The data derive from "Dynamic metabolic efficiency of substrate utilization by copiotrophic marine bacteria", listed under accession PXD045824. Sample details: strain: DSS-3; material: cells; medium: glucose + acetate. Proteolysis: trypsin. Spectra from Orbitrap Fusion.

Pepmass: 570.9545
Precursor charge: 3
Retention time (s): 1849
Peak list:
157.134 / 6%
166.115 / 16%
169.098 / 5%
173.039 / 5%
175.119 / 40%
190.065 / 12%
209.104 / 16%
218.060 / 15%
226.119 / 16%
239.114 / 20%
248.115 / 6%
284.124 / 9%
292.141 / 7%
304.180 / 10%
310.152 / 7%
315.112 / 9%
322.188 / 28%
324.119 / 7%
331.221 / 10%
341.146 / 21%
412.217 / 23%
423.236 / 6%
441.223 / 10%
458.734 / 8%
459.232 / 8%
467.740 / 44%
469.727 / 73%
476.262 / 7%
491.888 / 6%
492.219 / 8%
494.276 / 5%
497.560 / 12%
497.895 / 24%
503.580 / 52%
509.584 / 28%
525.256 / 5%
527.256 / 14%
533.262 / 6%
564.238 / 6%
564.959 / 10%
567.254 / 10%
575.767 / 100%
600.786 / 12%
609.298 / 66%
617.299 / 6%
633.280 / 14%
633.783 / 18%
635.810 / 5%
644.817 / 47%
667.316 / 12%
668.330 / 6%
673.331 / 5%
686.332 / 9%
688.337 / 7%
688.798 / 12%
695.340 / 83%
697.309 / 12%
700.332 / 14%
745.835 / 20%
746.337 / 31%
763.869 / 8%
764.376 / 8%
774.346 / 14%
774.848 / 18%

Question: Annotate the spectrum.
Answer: y1 +R (175.119), y2 +R (331.221), y2^2 (166.115), y8^2 (467.740), y9^2 +D (525.256), y11^2 +PA (609.298), y12^2 +A (644.817), y13^2 +T (695.340), y14^2 +H (763.869), y14^3 (509.584), y15^3 +A (533.262), b3 +LAH (322.188), b4 +T (423.236), b5 +A (494.276), y5-NH3 (617.299), y6-NH3 (688.337), y8-H2O^2 (458.734), y11-NH3^2 (600.786), y12-H2O^2 (635.810), y13-H2O^2 (686.332), b3-H2O (304.180), b5-H2O (476.262), a2 (157.134), parent-H2O^3 (564.959), int. PAD (284.124), int. AHT-H2O (292.141), int. AHT (310.152), y8-H2O^2 isotope (459.232), y14^2 isotope (764.376)

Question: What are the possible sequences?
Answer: LAHTAPADQTASSERR (99%)